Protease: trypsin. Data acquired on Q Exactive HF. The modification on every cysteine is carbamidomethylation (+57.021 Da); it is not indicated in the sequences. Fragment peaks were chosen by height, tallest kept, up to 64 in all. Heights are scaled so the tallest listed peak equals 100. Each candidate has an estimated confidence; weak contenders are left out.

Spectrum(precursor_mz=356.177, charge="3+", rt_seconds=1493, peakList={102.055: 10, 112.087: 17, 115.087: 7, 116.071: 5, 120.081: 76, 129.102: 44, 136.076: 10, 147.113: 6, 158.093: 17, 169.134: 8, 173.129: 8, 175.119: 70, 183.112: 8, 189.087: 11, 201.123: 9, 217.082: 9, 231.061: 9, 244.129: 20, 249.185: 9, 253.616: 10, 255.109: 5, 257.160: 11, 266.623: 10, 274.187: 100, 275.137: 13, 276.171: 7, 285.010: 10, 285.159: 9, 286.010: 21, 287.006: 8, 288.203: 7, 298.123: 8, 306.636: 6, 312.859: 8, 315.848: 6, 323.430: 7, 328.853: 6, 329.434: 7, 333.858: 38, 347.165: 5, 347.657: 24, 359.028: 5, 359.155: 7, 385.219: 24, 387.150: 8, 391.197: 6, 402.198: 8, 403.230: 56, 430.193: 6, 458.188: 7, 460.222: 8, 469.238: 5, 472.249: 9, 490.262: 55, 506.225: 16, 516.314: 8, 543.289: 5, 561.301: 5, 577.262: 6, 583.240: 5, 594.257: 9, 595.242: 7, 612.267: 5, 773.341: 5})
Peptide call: FKDDASEVR, 99%
Formula: C45H71N13O17; Cleavages seen: 7 of 8; Order not shown by the fragments: F1-K2
Labelled peaks: 175.119 -> y1, 274.187 -> y2, 403.230 -> y3, 490.262 -> y4, 561.301 -> y5, 276.171 -> b2, 391.197 -> b3, 506.225 -> b4, 253.616 -> b4++, 577.262 -> b5, 158.093 -> y1-NH3, 257.160 -> y2-NH3, 385.219 -> y3-H2O, 472.249 -> y4-H2O, 543.289 -> y5-H2O, 773.341 -> y7-H2O, 189.087 -> internal SE-CO, 217.082 -> internal SE, 231.061 -> internal DD, 244.129 -> internal KD, 359.155 -> internal KDD, 430.193 -> internal KDDA, 102.055 -> imm. E, 112.087 -> imm. R-NH3, 120.081 -> imm. F